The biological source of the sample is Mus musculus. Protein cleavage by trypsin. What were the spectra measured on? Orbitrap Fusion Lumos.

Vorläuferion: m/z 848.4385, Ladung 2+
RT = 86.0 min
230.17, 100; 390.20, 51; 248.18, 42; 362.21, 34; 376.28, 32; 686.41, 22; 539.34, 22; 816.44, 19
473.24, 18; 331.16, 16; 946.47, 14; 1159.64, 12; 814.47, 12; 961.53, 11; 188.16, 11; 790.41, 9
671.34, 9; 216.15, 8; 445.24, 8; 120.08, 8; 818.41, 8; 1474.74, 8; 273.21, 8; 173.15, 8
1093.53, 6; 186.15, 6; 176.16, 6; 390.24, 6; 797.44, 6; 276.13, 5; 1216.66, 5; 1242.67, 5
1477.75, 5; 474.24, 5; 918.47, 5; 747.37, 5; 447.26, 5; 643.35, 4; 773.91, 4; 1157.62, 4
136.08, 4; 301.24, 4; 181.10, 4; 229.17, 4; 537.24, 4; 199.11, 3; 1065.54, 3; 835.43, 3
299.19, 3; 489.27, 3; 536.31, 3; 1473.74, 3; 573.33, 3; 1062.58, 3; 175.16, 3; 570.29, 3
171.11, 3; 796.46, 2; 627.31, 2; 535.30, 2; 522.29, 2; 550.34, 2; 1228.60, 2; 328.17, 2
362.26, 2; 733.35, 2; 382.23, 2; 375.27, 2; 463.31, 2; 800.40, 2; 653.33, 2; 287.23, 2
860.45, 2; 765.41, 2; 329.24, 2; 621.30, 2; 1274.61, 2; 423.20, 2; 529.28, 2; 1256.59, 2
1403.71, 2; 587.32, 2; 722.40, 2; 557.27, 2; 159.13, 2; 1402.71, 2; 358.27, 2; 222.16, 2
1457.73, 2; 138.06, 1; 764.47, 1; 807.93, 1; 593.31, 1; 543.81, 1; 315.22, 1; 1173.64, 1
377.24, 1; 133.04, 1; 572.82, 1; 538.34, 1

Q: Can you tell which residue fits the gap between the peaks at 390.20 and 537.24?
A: The residue matching the gap of 147.04 is methionine (M) with oxidation, residue mass 147.04.

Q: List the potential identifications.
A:
* [+229.1629]-C[+57.0215]M[+15.9949]PTFQFYK[+229.1629] (confidence 99%)

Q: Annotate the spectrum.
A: 120.08 is immonium F, 133.04 is immonium C(cam), 136.08 is immonium Y, 230.17 is cleaved tag, 358.27 is y(1)-18, 362.21 is a(1), 376.28 is y(1), 390.20 is b(1), 423.20 is int(FQF), 473.24 is b(2)-64, 474.24 is int(PTFQ), 537.24 is b(2), 539.34 is y(2), 570.29 is b(3)-64, 621.30 is int(PTFQF), 671.34 is b(4)-64, 686.41 is y(3), 796.46 is y(4)-18, 797.44 is y(4)-17, 814.47 is y(4), 816.44 is precursor-64(2+), 818.41 is b(5)-64, 946.47 is b(6)-64, 961.53 is y(5), 1062.58 is y(6), 1093.53 is b(7)-64, 1159.64 is y(7), 1242.67 is y(8)-64, 1256.59 is b(8)-64